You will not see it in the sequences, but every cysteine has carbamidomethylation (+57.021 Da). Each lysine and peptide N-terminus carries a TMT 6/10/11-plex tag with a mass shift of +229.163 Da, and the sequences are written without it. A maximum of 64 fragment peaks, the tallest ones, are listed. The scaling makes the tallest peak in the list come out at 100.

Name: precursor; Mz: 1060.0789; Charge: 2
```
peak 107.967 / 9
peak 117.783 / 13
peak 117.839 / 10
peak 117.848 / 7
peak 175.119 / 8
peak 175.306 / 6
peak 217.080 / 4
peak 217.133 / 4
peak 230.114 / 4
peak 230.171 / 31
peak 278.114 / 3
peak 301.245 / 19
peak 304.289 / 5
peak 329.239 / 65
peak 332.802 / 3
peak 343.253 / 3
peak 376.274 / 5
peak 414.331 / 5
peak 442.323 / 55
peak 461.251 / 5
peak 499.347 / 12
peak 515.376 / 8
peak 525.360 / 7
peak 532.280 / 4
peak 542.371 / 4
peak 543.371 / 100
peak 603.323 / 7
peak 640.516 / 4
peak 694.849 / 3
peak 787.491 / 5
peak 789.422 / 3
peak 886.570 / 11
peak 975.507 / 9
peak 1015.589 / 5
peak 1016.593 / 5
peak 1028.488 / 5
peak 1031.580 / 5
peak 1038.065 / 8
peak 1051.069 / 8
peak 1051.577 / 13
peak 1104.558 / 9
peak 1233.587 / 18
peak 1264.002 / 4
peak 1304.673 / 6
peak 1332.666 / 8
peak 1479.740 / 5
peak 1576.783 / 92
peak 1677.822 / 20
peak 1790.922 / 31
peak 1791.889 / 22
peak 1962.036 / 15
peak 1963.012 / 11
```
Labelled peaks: y1 at 175.12; intact tag at 230.17; a1 at 301.25; b1 at 329.24; a2 at 414.33; b2 at 442.32; y5 at 461.25; a3 at 515.38; b3-H2O at 525.36; y6 at 532.28; b3 at 543.37; y7 at 603.32; b5 at 787.49; b6 at 886.57; y10 at 975.51; b7 at 1015.59; b7 13C at 1016.59; p-H2O²⁺ at 1051.07; p-NH3²⁺ at 1051.58; y11 at 1104.56; y12 at 1233.59; b9 at 1304.67; y13 at 1332.67; y14 at 1479.74; y15 at 1576.78; y16 at 1677.82; y17 at 1790.92
Proposed sequence: VLTPFVEECLVAAAGGTR
Probability correct: 99%
Could also be: -
Calculated mass: 2118.1346 Da; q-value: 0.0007; Measured neutral mass: 2118.143 Da; Cleavage: one end was not made by the enzyme; Order taken from the database: L10-V11, A14-T17

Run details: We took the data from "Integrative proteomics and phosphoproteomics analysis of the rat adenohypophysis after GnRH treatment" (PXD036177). Species sampled: Rattus norvegicus. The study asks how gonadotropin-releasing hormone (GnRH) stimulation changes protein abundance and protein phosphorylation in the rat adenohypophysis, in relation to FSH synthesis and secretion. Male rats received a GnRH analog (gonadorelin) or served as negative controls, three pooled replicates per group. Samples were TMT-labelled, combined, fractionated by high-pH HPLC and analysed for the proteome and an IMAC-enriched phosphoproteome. Recorded for this sample: material: adenohypophysis; multiplexed conditions: negative control and GnRH (gonadorelin) treated. Peptides were generated by digestion with trypsin. MS/MS on Q Exactive HF, fragmentation by HCD.